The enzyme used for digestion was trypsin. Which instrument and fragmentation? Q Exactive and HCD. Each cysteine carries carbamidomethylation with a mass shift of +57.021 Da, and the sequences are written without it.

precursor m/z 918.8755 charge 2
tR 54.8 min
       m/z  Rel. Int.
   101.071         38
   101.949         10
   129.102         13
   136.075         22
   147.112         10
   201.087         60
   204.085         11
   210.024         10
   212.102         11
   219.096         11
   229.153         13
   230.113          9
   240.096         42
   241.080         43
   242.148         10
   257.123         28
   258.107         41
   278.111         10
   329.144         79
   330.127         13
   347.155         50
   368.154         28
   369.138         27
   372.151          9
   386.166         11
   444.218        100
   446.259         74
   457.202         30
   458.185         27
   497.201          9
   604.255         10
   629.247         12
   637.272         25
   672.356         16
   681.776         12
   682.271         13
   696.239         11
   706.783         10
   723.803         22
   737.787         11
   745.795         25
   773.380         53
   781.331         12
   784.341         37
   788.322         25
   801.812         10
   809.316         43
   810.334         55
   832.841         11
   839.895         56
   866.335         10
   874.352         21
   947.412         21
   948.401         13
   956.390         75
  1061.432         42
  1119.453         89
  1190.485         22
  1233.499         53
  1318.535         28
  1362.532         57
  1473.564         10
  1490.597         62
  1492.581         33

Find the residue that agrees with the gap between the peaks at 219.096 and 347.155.
Taking the difference yields 128.059, in agreement with glutamine (Q), residue mass 128.059.

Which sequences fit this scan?
GDPECHLFYNEQQEA (0.99)

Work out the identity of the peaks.
b9 1119.453
y3-H2O 329.144
b8 956.390
b12 1490.597
y2-H2O 201.087
b11 1362.532
b10 1233.499
y3 347.155
b7 809.316
internal EQ-H2O 240.096
internal EQ 258.107
immonium Q 101.071
internal PECHLF 784.341
y4-H2O 457.202
internal QQ 257.123
internal EQQ-H2O 368.154
y4-NH3 458.185
b12++ 745.795
internal PECHL 637.272
immonium Y 136.075
b14++ 874.352
y3-NH3 330.127
a7 781.331
b11++ 681.776
b6 696.239
y2 219.096
internal EQQ 386.166
y13++ 832.841
internal YN 278.111
y5 604.255
b12-NH3 1473.564
internal NEQ 372.151
internal EQ-CO 230.113

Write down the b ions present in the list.
b6, b7, b8, b9, b10, b11, b12 and b14.

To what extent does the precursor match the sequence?
theoretical_mz=918.8783; error=-3.1 ppm.